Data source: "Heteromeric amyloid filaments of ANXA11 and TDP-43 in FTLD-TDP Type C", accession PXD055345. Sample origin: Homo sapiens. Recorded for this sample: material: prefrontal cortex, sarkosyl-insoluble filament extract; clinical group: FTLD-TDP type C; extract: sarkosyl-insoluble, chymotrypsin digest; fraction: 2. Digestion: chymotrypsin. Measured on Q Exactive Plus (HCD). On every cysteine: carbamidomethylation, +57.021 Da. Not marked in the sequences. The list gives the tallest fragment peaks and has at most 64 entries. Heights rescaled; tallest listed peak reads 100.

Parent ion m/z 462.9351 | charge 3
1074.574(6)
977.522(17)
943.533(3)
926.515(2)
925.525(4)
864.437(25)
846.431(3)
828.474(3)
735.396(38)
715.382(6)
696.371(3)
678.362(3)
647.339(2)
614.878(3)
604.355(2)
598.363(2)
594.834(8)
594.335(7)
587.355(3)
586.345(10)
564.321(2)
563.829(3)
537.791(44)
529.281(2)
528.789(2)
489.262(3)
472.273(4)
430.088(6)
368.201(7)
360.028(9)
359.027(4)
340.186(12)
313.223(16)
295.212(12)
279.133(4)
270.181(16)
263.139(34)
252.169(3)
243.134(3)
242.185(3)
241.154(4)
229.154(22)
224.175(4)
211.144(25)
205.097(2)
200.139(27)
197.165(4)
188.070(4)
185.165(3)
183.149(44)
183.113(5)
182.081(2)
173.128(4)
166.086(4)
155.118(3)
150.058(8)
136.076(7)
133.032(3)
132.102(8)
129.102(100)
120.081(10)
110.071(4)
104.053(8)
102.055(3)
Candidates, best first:
- AKLPIEPRFGKM (0.99)
Chemical formula: C64H107N17O15S
Calculated monoisotopic mass: 1385.7853 Da
Error: -1.3 ppm
Share of listed intensity explained: 42%
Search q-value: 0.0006
Species: Homo sapiens
Residues the ladder does not order: A1-K2, P7-K11
Labelled peaks:
1074.574(6) = y9
977.522(17) = y8
943.533(3) = unknown
926.515(2) = unknown
925.525(4) = unknown
864.437(25) = y7
846.431(3) = y7-H2O
828.474(3) = unknown
735.396(38) = y6
715.382(6) = unknown
696.371(3) = unknown
678.362(3) = unknown
647.339(2) = unknown
614.878(3) = unknown
604.355(2) = unknown
598.363(2) = unknown
594.834(8) = y10 2+ 13C
594.335(7) = y10 2+
587.355(3) = unknown
586.345(10) = int(PRFGK)
564.321(2) = unknown
563.829(3) = unknown
537.791(44) = y9 2+
529.281(2) = y9-NH3 2+
528.789(2) = y9-H2O 2+
489.262(3) = y8 2+
472.273(4) = unknown
430.088(6) = unknown
368.201(7) = y6 2+
360.028(9) = unknown
359.027(4) = unknown
340.186(12) = int(PIE)
313.223(16) = b3
295.212(12) = b3-H2O
279.133(4) = unknown
270.181(16) = unknown
263.139(34) = unknown
252.169(3) = unknown
243.134(3) = unknown
242.185(3) = unknown
241.154(4) = unknown
229.154(22) = unknown
224.175(4) = unknown
211.144(25) = unknown
205.097(2) = unknown
200.139(27) = b2
197.165(4) = unknown
188.070(4) = unknown
185.165(3) = unknown
183.149(44) = unknown
183.113(5) = b2-NH3
182.081(2) = unknown
173.128(4) = unknown
166.086(4) = unknown
155.118(3) = unknown
150.058(8) = y1
136.076(7) = unknown
133.032(3) = unknown
132.102(8) = unknown
129.102(100) = unknown
120.081(10) = Imm-F
110.071(4) = unknown
104.053(8) = Imm-M
102.055(3) = Imm-E